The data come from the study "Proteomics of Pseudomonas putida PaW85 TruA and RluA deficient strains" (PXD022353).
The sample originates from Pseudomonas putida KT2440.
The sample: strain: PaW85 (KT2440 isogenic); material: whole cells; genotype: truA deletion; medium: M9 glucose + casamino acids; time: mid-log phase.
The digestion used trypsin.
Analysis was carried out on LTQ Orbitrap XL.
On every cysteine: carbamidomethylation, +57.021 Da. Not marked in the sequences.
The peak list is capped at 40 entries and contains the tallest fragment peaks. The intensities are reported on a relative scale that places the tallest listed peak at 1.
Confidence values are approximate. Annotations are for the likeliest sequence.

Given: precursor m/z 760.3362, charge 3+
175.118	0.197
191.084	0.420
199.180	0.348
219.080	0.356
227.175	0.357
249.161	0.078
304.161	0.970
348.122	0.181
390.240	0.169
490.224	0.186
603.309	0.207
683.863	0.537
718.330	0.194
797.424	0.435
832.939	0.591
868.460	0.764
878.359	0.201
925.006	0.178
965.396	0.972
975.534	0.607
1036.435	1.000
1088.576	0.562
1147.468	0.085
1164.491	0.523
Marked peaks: y1 +R = 175.118, y2 +E = 304.161, y4 +AD = 490.224, y5 +L = 603.309, y6 +D = 718.330, y7 +C = 878.359, y8 +S = 965.396, y9 +A = 1036.435, y10 +Q = 1164.491, b2 +SM = 219.080, b3 +E = 348.122, y10-NH3 = 1147.468, a2 = 191.084
Likeliest peptide: SMEAVSYYAIQASCDLADER, probability 0.99
Modifications: only the fixed ones | Precursor error: -0.6 ppm | Backbone bonds with an ion: 11 of 19 | From protein: Ribonucleoside-diphosphate reductase (nrdA, Q88NM8) | Protein positions: 688-707 | Precursor neutral mass: 2277.987 Da | Order taken from the database: S1-M2, A4-I10, A17-D18